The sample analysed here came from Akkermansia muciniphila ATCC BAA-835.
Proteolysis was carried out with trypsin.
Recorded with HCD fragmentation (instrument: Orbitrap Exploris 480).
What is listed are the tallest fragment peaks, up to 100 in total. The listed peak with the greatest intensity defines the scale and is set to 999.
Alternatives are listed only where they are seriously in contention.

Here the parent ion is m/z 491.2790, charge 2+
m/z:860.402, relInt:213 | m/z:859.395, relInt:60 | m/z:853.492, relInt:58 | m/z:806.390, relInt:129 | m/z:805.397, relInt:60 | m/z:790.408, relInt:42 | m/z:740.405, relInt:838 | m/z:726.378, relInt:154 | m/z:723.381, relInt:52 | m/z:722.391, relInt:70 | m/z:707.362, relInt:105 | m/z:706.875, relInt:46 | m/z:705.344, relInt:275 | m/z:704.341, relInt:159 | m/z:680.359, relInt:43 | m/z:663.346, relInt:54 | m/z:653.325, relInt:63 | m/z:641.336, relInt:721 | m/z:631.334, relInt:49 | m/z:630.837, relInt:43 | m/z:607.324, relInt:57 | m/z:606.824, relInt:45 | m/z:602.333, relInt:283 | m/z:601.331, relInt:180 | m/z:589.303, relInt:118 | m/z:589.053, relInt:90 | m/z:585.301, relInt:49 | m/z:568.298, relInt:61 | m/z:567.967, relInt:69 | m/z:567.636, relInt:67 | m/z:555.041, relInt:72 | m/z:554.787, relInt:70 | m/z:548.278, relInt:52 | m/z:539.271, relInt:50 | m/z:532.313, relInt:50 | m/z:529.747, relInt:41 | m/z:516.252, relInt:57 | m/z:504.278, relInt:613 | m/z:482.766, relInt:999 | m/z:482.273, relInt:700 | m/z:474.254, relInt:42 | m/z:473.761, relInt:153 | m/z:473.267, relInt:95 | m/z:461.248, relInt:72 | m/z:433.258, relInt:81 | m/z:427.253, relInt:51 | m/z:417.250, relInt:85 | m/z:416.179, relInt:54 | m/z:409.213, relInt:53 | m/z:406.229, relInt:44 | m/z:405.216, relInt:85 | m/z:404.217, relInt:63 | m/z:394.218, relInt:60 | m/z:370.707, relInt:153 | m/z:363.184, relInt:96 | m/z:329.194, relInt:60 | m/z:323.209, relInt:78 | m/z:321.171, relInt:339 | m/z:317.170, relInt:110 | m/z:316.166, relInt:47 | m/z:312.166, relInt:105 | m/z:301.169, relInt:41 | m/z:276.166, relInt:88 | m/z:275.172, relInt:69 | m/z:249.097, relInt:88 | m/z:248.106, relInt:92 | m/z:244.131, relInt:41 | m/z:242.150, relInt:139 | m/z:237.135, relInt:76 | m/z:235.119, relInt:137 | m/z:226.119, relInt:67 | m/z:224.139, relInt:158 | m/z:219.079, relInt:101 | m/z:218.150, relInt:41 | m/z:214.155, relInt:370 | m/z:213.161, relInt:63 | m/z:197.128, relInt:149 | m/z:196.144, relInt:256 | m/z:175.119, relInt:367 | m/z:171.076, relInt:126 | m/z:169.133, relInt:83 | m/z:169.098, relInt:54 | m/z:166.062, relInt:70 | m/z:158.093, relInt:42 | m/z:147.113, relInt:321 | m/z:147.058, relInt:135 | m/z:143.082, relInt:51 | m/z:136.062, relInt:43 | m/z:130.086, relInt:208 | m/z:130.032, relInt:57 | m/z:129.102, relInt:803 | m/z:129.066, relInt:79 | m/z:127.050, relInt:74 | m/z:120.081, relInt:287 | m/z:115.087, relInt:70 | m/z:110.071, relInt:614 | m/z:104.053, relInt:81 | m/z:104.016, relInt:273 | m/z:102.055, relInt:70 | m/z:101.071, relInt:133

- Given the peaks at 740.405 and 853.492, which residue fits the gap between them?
  Difference 113.087, in line with leucine or isoleucine (L/I) (residue mass 113.084).

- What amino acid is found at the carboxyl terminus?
  R (arginine).

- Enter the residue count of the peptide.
  Its length is 8 residues.

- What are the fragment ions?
  a1 (101.071) | E immonium (102.055) | H immonium (110.071) | y1-NH3 (158.093) | y1 (175.119) | IV internal (213.161) | a2 (214.155) | b2-H2O (224.139) | VH internal (237.135) | b2 (242.150) | y4-NH3++ (244.131) | y5-H2O++ (312.166) | y5++ (321.171) | b3-H2O (323.209) | y6++ (370.707) | y3 (417.250) | y7++ (427.253) | b4-NH3 (461.248) | parent-H2O++ (482.273) | parent-NH3++ (482.766) | y4 (504.278) | b5-NH3 (548.278) | y5 (641.336) | y6-H2O (722.391) | y6-NH3 (723.381) | y6 (740.405) | b7-NH3 (790.408) | y7 (853.492)

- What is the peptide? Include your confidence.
  QIVHSLER (confidence 99%)

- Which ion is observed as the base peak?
  mz=482.766; ion=parent-NH3++; description=the whole peptide after loss of ammonia

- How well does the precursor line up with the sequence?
  Theoretical m/z 491.2774; mass error +3.2 ppm.

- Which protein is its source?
  MotA/TolQ/ExbB proton channel (Amuc_0287, B2UMS3), residues 182 to 189.

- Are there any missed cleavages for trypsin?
  No missed sites.